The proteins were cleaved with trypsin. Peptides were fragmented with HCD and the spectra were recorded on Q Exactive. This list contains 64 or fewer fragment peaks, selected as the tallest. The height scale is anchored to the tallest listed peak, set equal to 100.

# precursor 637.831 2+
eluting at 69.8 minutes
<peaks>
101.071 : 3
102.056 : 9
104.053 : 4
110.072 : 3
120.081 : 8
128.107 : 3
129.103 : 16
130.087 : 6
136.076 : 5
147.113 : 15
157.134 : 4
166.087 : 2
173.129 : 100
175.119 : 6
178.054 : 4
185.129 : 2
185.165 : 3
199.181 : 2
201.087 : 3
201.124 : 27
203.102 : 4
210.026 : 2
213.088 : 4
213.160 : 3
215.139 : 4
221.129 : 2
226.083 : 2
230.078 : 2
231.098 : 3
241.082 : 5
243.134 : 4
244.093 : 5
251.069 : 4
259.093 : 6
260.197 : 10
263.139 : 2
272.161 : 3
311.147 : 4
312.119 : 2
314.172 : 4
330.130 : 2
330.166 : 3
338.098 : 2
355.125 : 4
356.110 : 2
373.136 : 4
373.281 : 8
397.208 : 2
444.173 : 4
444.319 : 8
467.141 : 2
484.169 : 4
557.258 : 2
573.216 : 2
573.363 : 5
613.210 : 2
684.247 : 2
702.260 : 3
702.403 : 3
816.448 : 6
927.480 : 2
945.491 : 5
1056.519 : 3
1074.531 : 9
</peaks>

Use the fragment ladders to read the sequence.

The precursor ion at m/z 637.831 carries charge 2+, so its neutral mass is 1273.647 Da.

Stepping through the y ions from the C-terminus, beginning from water plus a proton (19.018):
y1 147.113: +128.095 = K
y2 260.197: +113.084 = L/I
y3 373.281: +113.084 = L/I
y4 444.319: +71.038 = A
y5 573.363: +129.044 = E
y6 702.403: +129.040 = E
y7 816.448: +114.045 = N
y8 945.491: +129.043 = E
y9 1074.531: +129.040 = E
Going from the last y ion to the whole peptide (MH+): 200.12 = perhaps L/I + S, or T + V (order unknown)

b series, N-terminal end first, starting from the mass of a proton (1.007):
b2 201.124: +200.117 = perhaps L/I + S, or T + V (order unknown)
b3 330.166: +129.042 = E

Putting the steps together: [gap 200.117]EENEEALLK. This is not a full sequence. L is written for L/I.

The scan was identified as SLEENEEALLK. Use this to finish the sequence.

Gap 200.117 -> SL (200.116)
Whole peptide: calculated 1273.640 Da, measured 1273.647.

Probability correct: 99%
Peak identities: 147.11 [y1]; 260.20 [y2]; 373.28 [y3]; 444.32 [y4]; 573.36 [y5]; 702.40 [y6]; 816.45 [y7]; 945.49 [y8]; 1074.53 [y9]; 201.12 [b2]; 330.17 [b3]; 129.10 [y1-H2O]; 130.09 [y1-NH3]; 927.48 [y8-H2O]; 1056.52 [y9-H2O]; 173.13 [a2]; 157.13 [internal AL-CO]; 185.13 [internal AL]; 201.09 [internal EA]; 215.14 [internal LE-CO]; 226.08 [internal EN-H2O]; 231.10 [internal EE-CO]; 241.08 [internal EE-H2O]; 243.13 [internal LE]; 244.09 [internal EN]; 259.09 [internal EE]; 312.12 [internal EEA-H2O]; 314.17 [internal EAL]; 330.13 [internal EEA]; 355.13 [internal EEN-H2O]; 373.14 [internal EEN]; 444.17 [internal NEEA]; 102.06 [Imm-E]